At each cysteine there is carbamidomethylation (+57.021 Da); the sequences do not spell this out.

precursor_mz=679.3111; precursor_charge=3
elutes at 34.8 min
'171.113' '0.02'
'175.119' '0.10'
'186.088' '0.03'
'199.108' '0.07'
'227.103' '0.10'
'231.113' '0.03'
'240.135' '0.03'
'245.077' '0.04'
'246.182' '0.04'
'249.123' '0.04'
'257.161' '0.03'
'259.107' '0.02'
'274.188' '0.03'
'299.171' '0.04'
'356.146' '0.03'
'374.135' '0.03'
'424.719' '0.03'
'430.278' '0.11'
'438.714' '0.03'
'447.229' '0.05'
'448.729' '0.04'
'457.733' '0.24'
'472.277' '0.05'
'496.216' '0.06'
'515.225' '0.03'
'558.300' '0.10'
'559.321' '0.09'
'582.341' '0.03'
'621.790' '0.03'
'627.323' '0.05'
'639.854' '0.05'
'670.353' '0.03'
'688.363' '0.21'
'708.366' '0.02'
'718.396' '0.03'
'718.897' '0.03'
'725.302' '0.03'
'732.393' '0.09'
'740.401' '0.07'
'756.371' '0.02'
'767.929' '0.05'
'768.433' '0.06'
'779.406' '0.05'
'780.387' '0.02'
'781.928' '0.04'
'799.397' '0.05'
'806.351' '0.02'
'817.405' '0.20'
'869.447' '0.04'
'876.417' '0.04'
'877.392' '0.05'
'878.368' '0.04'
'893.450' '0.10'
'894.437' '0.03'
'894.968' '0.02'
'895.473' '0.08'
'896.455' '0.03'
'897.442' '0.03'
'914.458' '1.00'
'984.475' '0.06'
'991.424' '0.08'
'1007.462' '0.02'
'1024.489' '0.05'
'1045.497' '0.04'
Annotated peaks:
171.11,b2
175.12,y1
186.09,internal GQ
199.11,internal PE-CO
227.10,internal PE
257.16,y2-NH3
274.19,y2
299.17,b3
356.15,internal PEE
430.28,y4
447.23,b9-H3PO4++
448.73,y8-H2O++
457.73,y8++
496.22,b9++
559.32,y5
670.35,y6-H2O
688.36,y6
708.37,b7-H3PO4
779.41,b8-H3PO4
799.40,y7-H2O
806.35,b7
817.41,y7
893.45,b9-H3PO4
896.46,y8-H2O
914.46,y8
991.42,b9
1024.49,b10-H3PO4
1045.50,y9
Best candidate: LGQKS(+79.97)PDANMPEEEGVVR
Assignment confidence: 0.99
Alternative assignments: none
Mods: phosphorylation on S5; Precursor mass error: +1.6 ppm; Matched intensity: 66%; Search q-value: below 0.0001; Protein: CapZ-interacting protein (Rcsd1, Q3UZA1); Location: 329-346; Protein's organism: Mus musculus; Precursor neutral mass: 2034.911 Da

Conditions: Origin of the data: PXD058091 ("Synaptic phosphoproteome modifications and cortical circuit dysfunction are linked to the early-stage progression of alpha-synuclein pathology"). The sample material stems from Mus musculus. Digestion was done with trypsin. Peptides were fragmented with HCD and the spectra were recorded on Orbitrap Fusion Lumos.